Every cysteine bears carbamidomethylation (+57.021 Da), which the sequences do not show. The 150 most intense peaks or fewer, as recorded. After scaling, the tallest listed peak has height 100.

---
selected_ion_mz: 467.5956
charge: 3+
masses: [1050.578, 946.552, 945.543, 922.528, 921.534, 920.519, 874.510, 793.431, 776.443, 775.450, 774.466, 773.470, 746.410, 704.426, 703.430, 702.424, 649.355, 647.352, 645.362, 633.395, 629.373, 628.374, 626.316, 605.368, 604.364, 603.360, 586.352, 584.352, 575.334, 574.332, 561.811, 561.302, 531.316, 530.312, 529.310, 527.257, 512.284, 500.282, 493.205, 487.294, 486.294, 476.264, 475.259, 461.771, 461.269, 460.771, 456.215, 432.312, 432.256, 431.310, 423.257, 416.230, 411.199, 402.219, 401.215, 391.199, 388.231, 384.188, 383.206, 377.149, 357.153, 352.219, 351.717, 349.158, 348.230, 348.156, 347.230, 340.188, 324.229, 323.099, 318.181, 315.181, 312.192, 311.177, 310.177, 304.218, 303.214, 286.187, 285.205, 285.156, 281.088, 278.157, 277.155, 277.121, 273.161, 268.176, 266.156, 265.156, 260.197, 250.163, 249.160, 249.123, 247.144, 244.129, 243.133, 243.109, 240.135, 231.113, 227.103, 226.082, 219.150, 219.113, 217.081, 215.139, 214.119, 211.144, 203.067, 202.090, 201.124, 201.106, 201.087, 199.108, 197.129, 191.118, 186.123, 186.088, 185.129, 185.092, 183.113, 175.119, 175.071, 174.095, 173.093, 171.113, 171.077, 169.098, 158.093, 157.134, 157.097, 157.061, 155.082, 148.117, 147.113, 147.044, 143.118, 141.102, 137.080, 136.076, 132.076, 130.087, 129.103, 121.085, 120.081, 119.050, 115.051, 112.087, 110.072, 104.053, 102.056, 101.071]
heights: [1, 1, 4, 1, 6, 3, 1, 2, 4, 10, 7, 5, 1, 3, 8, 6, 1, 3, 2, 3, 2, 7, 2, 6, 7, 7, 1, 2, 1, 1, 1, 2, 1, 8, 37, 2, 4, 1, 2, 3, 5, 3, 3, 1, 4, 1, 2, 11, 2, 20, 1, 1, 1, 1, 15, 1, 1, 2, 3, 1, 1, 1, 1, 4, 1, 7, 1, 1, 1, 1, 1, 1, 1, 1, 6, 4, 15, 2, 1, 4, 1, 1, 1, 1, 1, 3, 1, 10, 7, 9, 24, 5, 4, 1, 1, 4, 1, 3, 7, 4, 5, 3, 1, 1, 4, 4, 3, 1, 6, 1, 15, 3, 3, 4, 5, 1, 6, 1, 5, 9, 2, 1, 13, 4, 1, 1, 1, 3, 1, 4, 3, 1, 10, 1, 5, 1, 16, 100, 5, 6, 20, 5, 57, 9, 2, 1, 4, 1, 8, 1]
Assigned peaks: 147.113 [y1], 303.214 [y2], 432.256 [y3], 529.310 [y4], 265.156 [y4(2+)], 628.374 [y5], 775.450 [y6], 388.231 [y6(2+)], 874.510 [y7], 945.543 [y8], 243.109 [b2], 357.153 [b3], 456.215 [b4], 527.257 [b5], 626.316 [b6], 129.103 [y1-18], 130.087 [y1-17], 285.205 [y2-18], 286.187 [y2-17], 512.284 [y4-17], 226.082 [b2-17], 285.156 [internal NVA], 318.181 [internal AVF], 383.206 [internal PER], 101.071 [immonium Q], 102.056 [immonium E], 112.087 [immonium R-17], 120.081 [immonium F], 121.085 [immonium F 13C], 148.117 [y1 13C], 304.218 [y2 13C], 530.312 [y4 13C], 531.316 [y4 13C2], 629.373 [y5 13C], 946.552 [y8 13C]
Match: NQNVAVFVPERK
Estimated probability: 0.99
Modified residues: none; Formula: C62H101N19O18; Theoretical neutral mass: 1399.7572 Da; Precursor mass error: +5.5 ppm; Matched intensity: 32%; Bond coverage: 10 of 11; Source protein: Eukaryotic translation initiation factor 2A (NCU06099, Q7S5I8); Species: Neurospora crassa; Observed mass: 1399.765 Da; Residues the ladder does not order: N1-Q2

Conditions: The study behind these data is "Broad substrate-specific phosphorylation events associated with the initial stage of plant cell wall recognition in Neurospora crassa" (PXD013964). Taxonomy: Neurospora crassa. Conditions of this sample: strain: FGSC 2489; genotype: wild type; medium: Vogel's salts, pre-grown on 2% sucrose; treatment: D-galacturonic acid + L-rhamnose; dose: 1 mM each; time: 2 minute. Enzyme used for proteolysis: trypsin. MS used: Q Exactive.